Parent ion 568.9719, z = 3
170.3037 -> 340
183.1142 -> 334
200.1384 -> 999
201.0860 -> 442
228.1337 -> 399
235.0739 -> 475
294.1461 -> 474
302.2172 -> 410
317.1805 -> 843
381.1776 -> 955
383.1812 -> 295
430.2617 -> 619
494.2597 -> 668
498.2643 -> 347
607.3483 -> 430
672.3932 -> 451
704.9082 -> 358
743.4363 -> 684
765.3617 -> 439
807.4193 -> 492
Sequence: NLNGVMVAVAELLSM[Oxidation]K
Assignment confidence: probable, 90%
Modified residues: oxidation on M15; Calculated monoisotopic mass: 1703.8950 Da; Intensity explained: 68%; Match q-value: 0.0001; Protein match: Histone-lysine N-methyltransferase 2D (KMT2D, O14686); Organism: Homo sapiens
Peak labels:
170.3037 -> 340 "?"
183.1142 -> 334 "?"
200.1384 -> 999 "a2"
201.0860 -> 442 "internal-AE"
228.1337 -> 399 "b2"
235.0739 -> 475 "internal-SM[Oxidation]"
294.1461 -> 474 "y2"
302.2172 -> 410 "?"
317.1805 -> 843 "y3-CH4SO"
381.1776 -> 955 "y3"
383.1812 -> 295 "?"
430.2617 -> 619 "y4-CH4SO"
494.2597 -> 668 "y4"
498.2643 -> 347 "b5"
607.3483 -> 430 "y5"
672.3932 -> 451 "?"
704.9082 -> 358 "?"
743.4363 -> 684 "?"
765.3617 -> 439 "?"
807.4193 -> 492 "y7"

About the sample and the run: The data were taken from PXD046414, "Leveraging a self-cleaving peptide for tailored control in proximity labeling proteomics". The sample was obtained from Homo sapiens. Cleavage enzyme: trypsin. Run on Q Exactive HF. The peak lists were processed by MaxQuant, which moves fragments of known charge to their 1+ m/z.